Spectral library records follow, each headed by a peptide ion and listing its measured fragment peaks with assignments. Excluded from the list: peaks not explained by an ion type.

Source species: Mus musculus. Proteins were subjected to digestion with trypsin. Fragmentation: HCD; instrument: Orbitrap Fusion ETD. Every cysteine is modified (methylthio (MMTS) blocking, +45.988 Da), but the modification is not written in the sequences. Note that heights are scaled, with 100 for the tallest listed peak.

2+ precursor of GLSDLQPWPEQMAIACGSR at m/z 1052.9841
{143.1176, 6} a2+
{171.1128, 7} b2+
{173.1284, 4} int. LS-CO
{175.1187, 13} y1+
{201.1231, 8} int. LS
{226.1189, 4} int. QP
{227.1022, 8} int. PE
{242.1497, 8} int. LQ
{256.1449, 4} int. PW-CO
{258.1451, 6} b3+
{262.1493, 7} y2+
{284.1380, 4} int. PW
{316.1495, 6} int. LSD
{355.1615, 16} b4-H2O+
{373.1738, 10} b4+
{458.2641, 10} a5+
{468.2462, 6} b5-H2O+
{486.2570, 8} b5+
{539.2108, 11} y5+
{596.3049, 6} b6-H2O+
{604.7653, 4} y11++
{614.3152, 6} b6+
{652.2972, 5} y6+
{723.3320, 6} y7+
{801.3643, 6} y14-H2O++
{854.3619, 4} y8+
{897.4561, 5} b8+
{982.4341, 8} y9+
{1208.5256, 58} y11+
{1394.6101, 9} y12+
{1491.6620, 100} y13+
{1602.7070, 5} y14-NH3+
{1619.7354, 4} y14+
Estimated confidence: very strong